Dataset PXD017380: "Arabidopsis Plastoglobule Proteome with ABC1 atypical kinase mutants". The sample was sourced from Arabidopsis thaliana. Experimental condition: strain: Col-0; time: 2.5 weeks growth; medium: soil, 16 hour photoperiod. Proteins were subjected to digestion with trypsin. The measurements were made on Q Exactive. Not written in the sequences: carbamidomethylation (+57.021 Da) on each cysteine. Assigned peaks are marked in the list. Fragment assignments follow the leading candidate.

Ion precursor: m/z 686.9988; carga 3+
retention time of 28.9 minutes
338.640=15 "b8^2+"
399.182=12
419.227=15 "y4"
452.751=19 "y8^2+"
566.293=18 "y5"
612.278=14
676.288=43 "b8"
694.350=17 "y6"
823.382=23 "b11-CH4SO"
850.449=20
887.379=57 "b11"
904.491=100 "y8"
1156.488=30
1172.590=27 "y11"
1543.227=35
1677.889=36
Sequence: RSGGGM(+15.99)GGPGGPGNPLQFGQSK
Assignment confidence: probable, 90%
Modifications: oxidation on M6; Intensity explained: 70%; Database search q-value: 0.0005; Order taken from the database: R1-G8, P9-G11, P12-N14, P15-L16, G19-K22